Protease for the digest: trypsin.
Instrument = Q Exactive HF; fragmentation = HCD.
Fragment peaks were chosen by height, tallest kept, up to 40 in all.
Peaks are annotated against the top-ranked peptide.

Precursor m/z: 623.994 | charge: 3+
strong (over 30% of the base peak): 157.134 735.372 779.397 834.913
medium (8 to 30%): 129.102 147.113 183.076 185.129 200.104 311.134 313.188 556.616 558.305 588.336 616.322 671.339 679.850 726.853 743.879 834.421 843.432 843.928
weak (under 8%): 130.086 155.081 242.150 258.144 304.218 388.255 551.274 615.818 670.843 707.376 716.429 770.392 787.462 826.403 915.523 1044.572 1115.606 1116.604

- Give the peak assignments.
  y1-18 = 129.102 | y1-17 = 130.086 | y1 = 147.113 | a2 = 157.134 | b2 = 185.129 | internal QA = 200.104 | internal IQ = 242.150 | y2-17 = 258.144 | b3 = 313.188 | y3 = 388.255 | y10^2 = 558.305 | y5 = 588.336 | y11^2 = 615.818 | y12-18^2 = 670.843 | y12-17^2 = 671.339 | y12^2 = 679.850 | y6 = 716.429 | y13-17^2 = 735.372 | y13^2 = 743.879 | y14-18^2 = 770.392 | y14^2 = 779.397 | y7 = 787.462 | b8 = 826.403 | y15-18^2 = 834.421 | y15-17^2 = 834.913 | y15^2 = 843.432 | y15^2 M+1 = 843.928 | y8 = 915.523 | y9 = 1044.572 | y10 = 1115.606 | y10 M+1 = 1116.604

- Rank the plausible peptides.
  AIQAQQDAEQAKAELQK - very strong, 99%